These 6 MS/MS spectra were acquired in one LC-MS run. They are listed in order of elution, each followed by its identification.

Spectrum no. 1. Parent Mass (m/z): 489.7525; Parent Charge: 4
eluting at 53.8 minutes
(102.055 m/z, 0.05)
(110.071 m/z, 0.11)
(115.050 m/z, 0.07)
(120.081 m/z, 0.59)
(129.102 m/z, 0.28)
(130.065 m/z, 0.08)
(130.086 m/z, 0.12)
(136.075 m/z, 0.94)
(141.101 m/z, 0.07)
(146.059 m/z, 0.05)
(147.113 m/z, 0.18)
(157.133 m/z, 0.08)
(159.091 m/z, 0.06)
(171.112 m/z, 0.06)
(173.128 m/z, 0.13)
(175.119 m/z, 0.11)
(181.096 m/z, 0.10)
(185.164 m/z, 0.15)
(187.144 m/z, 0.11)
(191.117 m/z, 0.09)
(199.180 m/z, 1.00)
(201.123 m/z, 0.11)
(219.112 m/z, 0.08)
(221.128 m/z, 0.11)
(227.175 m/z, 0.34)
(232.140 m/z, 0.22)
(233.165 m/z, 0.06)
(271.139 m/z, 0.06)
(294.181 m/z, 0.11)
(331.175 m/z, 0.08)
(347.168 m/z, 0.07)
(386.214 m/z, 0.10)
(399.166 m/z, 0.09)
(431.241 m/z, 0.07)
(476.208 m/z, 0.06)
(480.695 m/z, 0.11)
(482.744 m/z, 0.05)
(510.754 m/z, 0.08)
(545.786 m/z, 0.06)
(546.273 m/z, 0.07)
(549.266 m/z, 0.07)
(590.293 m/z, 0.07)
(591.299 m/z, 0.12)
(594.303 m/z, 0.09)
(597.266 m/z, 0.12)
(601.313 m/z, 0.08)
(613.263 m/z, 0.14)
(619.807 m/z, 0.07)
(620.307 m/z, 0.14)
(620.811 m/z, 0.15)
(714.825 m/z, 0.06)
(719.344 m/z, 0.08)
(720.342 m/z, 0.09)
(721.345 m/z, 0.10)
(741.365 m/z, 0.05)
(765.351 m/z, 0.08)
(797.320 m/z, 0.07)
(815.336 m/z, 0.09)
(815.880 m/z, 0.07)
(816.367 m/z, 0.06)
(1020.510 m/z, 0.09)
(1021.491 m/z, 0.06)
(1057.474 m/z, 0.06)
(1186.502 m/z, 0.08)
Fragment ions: 102.055 imm(E) | 110.071 imm(H) | 120.081 imm(F) | 129.102 y1-H2O | 130.086 y1-NH3 | 136.075 imm(Y) | 147.113 y1 | 173.128 VT-CO internal | 199.180 a2 | 201.123 VT internal | 227.175 b2 | 294.181 y2 | 431.241 y3 | 594.303 y4 | 714.825 y10++ | 741.365 y5 | 765.351 y11++ | 815.880 y12++ | 1057.474 y8 | 1186.502 y9
Assignment: IIVTTK[GG]ESDNFYHFK, very strong
Chemical formula: C90H134N22O27; Monoisotopic mass: 1954.9789 Da; Bonds covered: 11 of 14

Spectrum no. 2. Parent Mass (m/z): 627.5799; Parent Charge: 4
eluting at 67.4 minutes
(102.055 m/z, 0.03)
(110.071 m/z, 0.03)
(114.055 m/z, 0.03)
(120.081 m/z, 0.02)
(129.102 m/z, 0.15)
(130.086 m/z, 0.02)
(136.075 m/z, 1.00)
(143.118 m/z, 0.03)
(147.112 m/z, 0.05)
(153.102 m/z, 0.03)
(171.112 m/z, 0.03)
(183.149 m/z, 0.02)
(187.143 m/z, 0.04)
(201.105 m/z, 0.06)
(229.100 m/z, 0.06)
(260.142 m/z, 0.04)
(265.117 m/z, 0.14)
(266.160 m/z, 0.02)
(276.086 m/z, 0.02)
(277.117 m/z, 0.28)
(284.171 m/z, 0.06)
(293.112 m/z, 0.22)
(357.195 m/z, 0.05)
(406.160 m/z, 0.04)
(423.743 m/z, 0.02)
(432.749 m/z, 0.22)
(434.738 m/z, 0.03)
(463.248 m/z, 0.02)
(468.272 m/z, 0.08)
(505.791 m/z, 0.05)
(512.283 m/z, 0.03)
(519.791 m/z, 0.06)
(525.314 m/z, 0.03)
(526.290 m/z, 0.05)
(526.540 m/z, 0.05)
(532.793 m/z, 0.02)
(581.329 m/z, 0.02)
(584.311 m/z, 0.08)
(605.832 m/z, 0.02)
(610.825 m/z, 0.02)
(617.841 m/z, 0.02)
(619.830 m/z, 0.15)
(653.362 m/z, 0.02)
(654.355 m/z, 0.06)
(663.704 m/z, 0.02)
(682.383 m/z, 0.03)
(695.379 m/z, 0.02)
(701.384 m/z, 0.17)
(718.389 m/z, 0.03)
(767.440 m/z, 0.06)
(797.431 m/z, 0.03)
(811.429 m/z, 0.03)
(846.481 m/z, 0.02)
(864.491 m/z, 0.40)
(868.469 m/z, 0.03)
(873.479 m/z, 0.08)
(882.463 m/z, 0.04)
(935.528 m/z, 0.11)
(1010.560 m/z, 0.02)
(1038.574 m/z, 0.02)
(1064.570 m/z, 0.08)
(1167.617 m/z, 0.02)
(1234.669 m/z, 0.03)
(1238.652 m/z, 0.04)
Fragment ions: 102.055 imm(E) | 110.071 imm(H) | 114.055 b1 | 129.102 y1-H2O | 130.086 y1-NH3 | 136.075 imm(Y) | 143.118 GL-CO internal | 147.112 y1 | 171.112 GL internal | 201.105 PM-CO internal | 229.100 PM internal | 260.142 MK internal | 265.117 YE-CO internal | 266.160 y2-H2O | 277.117 b2 | 284.171 y2 | 293.112 YE internal | 357.195 PMK internal | 406.160 b3 | 423.743 y7-H2O++ | 432.749 y7++ | 468.272 y8++ | 512.283 PTK[GG]A internal | 525.314 y4 | 526.290 y18++++ | 526.540 y18++++ iso1 | 532.793 y9++ | 581.329 PLEQI internal | 617.841 y11++ | 653.362 y12++ | 654.355 y5 | 682.383 PTK[GG]AGL internal | 701.384 y18+++ | 718.389 PLEQIH internal | 767.440 y6 | 797.431 PMKPTK[GG] internal | 846.481 y7-H2O | 864.491 y7 | 873.479 y15++ | 935.528 y8 | 1064.570 y9 | 1234.669 y11
Assignment: [Acetyl]-AYEPMKPTK[GG]AGLEAPLEQIHK, strong / [Acetyl]-AYEPMK[GG]PTKAGLEAPLEQIHK, very weak
The site of the modification is ambiguous.
Chemical formula: C112H179N29O34S; Monoisotopic mass: 2506.2890 Da; Bonds covered: 14 of 20

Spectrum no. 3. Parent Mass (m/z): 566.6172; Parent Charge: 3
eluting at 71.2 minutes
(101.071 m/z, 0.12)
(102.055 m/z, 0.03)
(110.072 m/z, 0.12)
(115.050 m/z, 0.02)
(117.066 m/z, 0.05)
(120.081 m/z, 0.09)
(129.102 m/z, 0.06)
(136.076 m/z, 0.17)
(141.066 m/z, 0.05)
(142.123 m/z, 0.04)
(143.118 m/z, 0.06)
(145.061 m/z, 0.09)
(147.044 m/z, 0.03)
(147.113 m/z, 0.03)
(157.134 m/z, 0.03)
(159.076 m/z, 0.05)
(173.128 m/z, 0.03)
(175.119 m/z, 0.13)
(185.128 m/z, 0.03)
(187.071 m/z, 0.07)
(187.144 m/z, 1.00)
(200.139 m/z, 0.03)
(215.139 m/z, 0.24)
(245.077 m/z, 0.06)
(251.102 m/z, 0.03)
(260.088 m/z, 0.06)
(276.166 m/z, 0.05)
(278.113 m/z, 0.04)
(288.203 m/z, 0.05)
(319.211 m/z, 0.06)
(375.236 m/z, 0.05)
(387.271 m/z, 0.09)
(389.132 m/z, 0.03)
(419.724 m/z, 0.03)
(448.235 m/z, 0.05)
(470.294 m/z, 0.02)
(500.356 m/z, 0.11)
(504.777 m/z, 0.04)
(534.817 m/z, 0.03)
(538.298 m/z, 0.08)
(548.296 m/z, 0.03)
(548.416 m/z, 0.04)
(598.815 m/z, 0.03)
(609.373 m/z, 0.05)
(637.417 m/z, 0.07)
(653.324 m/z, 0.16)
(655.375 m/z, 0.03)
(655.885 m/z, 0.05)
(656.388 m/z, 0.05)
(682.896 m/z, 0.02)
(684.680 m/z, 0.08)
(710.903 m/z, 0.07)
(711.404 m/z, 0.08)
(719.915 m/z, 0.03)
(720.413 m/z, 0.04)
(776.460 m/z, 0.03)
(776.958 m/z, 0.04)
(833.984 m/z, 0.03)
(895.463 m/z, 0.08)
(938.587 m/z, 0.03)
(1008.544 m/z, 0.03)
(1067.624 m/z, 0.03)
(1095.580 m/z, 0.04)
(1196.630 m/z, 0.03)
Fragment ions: 102.055 imm(E) | 117.066 a2 | 136.076 imm(Y) | 145.061 b2 | 175.119 y1 | 260.088 b3 | 276.166 y2 | 375.236 y3 | 389.132 b4 | 448.235 y6++ | 504.777 y7++ | 538.298 y4 | 548.296 y8++ | 598.815 y9++ | 653.324 y5 | 895.463 y6 | 1008.544 y7 | 1095.580 y8 | 1196.630 y9
Assignment: SGDELTSLK[GG]DYVTR, very strong
Chemical formula: C71H116N20O28; Monoisotopic mass: 1696.8268 Da; Bonds covered: 12 of 13

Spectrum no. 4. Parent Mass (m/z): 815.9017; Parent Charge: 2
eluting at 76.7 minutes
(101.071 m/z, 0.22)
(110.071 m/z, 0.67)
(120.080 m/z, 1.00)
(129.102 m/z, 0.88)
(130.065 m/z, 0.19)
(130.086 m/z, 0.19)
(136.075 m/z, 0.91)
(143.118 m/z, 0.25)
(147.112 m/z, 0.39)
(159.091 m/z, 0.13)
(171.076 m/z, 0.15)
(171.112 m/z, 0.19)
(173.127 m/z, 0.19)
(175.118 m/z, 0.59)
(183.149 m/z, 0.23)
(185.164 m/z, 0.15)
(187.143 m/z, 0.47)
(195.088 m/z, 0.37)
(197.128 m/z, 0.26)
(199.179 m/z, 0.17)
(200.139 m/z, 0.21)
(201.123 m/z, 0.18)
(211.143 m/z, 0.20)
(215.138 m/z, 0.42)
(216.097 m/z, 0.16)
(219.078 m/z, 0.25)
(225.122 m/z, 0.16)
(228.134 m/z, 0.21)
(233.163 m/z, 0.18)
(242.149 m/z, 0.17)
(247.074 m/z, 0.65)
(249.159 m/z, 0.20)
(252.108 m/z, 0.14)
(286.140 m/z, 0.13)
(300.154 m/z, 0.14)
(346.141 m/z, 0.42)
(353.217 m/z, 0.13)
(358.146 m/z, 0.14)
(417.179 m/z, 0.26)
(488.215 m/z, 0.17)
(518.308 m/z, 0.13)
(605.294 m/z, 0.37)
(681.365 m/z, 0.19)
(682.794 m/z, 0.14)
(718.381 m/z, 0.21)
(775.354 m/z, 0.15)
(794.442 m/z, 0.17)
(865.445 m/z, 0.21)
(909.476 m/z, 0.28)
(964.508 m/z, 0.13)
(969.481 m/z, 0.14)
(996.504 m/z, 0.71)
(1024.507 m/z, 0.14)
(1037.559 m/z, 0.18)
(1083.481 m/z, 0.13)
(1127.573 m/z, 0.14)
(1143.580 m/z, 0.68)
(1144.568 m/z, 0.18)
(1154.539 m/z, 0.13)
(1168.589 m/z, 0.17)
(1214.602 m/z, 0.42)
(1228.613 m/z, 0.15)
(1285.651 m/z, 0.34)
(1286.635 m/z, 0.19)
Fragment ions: 120.080 imm(F) | 136.075 imm(Y) | 143.118 VA-CO internal | 171.112 VA internal | 175.118 y1 | 219.078 a2 | 242.149 VAA internal | 247.074 b2 | 346.141 b3 | 417.179 b4 | 488.215 b5 | 518.308 y3 | 681.365 y4 | 794.442 y5 | 909.476 y6 | 996.504 y7 | 1143.580 y8 | 1214.602 y9 | 1285.651 y10
Assignment: DMVAAFSDLYTK[GG]R, very strong
Chemical formula: C71H111N19O23S; Monoisotopic mass: 1629.7821 Da; Bonds covered: 10 of 12

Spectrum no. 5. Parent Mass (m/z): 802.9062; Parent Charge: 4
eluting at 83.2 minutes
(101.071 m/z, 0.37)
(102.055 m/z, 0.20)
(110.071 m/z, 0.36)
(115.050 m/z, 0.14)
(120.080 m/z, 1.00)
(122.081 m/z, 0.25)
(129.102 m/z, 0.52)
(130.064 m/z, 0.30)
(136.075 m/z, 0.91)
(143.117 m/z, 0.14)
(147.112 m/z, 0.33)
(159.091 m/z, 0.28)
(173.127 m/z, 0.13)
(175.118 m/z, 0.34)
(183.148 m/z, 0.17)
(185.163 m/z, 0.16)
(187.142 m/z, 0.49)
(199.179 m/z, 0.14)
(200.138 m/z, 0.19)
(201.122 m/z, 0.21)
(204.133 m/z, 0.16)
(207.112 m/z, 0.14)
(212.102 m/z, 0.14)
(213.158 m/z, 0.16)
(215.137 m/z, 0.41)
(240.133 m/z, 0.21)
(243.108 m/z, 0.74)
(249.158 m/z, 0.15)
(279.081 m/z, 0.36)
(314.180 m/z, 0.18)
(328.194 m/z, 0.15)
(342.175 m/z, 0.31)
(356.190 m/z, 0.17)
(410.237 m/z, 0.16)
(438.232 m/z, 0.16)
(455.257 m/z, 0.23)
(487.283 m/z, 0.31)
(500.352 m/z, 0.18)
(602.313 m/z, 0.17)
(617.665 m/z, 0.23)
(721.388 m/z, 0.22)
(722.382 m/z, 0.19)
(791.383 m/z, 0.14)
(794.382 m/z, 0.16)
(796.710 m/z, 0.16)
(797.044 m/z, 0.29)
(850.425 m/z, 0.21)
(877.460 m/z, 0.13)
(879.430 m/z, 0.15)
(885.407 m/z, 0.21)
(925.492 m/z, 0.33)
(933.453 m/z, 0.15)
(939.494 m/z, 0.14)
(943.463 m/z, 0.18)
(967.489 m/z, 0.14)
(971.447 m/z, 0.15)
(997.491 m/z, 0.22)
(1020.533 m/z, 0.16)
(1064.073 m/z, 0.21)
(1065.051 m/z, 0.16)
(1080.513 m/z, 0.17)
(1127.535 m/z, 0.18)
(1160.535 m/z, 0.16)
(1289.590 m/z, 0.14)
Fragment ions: 101.071 imm(Q) | 102.055 imm(E) | 110.071 imm(H) | 115.050 b2 | 120.080 imm(F) | 129.102 y1-H2O | 136.075 imm(Y) | 147.112 y1 | 243.108 b3 | 314.180 a4 | 342.175 b4 | 438.232 b5-NH3 | 455.257 b5 | 487.283 y5 | 721.388 y7 | 850.425 y8 | 939.494 b10-NH3 | 997.491 y9 | 1289.590 y11
Assignment: GGQVIYAGPLGQNSHK[GG]VVEYFESFPGVSK, strong
Chemical formula: C146H218N38O44; Monoisotopic mass: 3207.5989 Da; Bonds covered: 10 of 28

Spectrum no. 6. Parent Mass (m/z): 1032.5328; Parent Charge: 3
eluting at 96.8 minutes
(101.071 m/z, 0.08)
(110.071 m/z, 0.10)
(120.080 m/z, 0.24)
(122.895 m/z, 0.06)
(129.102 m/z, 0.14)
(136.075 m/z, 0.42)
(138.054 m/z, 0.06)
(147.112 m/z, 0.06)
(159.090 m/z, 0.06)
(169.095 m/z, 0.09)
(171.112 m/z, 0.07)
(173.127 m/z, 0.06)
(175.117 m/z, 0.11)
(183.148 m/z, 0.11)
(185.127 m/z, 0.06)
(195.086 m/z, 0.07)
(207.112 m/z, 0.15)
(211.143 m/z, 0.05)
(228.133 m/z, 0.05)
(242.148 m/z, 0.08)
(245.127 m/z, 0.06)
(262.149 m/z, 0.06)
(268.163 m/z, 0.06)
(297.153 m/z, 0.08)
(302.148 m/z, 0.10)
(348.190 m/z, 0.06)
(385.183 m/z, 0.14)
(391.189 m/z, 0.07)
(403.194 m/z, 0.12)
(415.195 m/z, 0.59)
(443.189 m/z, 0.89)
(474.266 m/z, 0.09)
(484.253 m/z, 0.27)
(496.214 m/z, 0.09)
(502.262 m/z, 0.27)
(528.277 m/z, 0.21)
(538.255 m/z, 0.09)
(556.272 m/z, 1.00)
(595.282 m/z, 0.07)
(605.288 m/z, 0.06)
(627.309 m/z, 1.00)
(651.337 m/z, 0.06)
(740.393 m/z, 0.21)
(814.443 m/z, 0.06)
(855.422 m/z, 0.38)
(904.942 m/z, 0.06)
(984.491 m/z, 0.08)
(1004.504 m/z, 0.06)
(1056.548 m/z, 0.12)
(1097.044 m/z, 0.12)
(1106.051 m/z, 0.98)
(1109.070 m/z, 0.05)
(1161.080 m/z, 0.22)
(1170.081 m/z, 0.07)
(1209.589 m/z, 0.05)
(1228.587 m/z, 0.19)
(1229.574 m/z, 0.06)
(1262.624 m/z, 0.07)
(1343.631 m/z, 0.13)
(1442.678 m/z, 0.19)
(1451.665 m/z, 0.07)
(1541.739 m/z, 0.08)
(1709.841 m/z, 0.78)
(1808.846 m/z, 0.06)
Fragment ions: 101.071 a1 | 120.080 imm(F) | 136.075 imm(Y) | 169.095 PA internal | 171.112 AV internal | 175.117 y1 | 185.127 LA internal | 242.148 LQ internal | 245.127 y2-NH3 | 262.149 y2 | 268.163 VPA internal | 297.153 b3 | 302.148 PFG internal | 348.190 AYL internal | 391.189 y3 | 403.194 PFGT internal | 443.189 b4-NH3 | 502.262 PFGTV internal | 538.255 y4 | 556.272 b5-NH3 | 627.309 b6-NH3 | 651.337 y5 | 740.393 b7-NH3 | 855.422 y14++ | 1056.548 y7 | 1097.044 y19-H2O++ | 1106.051 y19++ | 1161.080 y20-H2O++ | 1170.081 y20++ | 1228.587 y9 | 1343.631 y10 | 1442.678 y11 | 1541.739 y12 | 1709.841 y14
Assignment: QPAYLALQPFGTVPAVVDGDYK[GG]IFESR, very strong
Chemical formula: C143H215N35O42; Monoisotopic mass: 3094.5764 Da; Bonds covered: 14 of 26

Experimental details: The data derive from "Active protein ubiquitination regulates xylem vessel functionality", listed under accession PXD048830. The material is from Arabidopsis thaliana. Sample conditions: material: seedling; treatment: dexamethasone (DEX); dose: 10 uM; time: 6 h; medium: Murashige and Skoog medium; extract: ubiquitin remnant (K-ε-GG) peptide immunoprecipitation. The peptides come from proteins digested with trypsin. Spectra from Q Exactive Plus, fragmentation method HCD.